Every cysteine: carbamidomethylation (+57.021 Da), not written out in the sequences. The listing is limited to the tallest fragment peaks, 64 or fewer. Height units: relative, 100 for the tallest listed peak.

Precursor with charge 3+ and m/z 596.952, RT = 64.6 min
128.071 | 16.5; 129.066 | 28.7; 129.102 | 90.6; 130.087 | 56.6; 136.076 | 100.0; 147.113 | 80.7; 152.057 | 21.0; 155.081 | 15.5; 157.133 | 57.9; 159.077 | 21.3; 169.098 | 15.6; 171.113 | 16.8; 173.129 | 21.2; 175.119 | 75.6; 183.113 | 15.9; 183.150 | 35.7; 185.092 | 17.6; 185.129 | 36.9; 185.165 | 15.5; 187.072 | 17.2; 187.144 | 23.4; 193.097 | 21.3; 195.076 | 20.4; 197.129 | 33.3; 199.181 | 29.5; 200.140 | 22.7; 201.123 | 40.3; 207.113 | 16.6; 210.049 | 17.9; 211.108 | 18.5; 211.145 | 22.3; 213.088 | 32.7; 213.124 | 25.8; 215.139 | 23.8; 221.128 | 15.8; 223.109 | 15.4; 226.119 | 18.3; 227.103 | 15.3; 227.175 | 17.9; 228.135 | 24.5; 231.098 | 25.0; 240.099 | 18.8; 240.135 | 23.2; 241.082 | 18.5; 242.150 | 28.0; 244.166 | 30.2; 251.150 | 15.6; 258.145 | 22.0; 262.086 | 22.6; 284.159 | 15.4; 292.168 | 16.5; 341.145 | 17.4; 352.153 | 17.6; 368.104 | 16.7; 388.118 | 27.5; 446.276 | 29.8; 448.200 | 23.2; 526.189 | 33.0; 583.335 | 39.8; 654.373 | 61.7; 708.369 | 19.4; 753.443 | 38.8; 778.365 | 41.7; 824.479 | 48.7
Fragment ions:
| m/z | ion |
|---|---|
| 175.12 | y1 |
| 446.28 | y4 |
| 583.34 | y5 |
| 292.17 | y5++ |
| 654.37 | y6 |
| 753.44 | y7 |
| 824.48 | y8 |
| 241.08 | b2-H2O |
| 388.12 | b3-H2O |
| 231.10 | a2 |
| 242.15 | internal AVA |
Suggested sequence: EEM[Oxidation]NAM[Oxidation]NLAVAHSLAR (probable)
Mods: oxidation on M3 and oxidation on M6; Chemical formula: C72H121N23O26S2; Calculated mass: 1787.8295 Da; Matched intensity: 22%; Bond coverage: 6 of 15; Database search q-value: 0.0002; Taxon: Caenorhabditis elegans; Precursor neutral mass: 1787.834 Da

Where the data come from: Species listed for the study: Caenorhabditis elegans and Homo sapiens. The enzyme used for digestion was trypsin. Spectra from Q Exactive HF, fragmentation method HCD.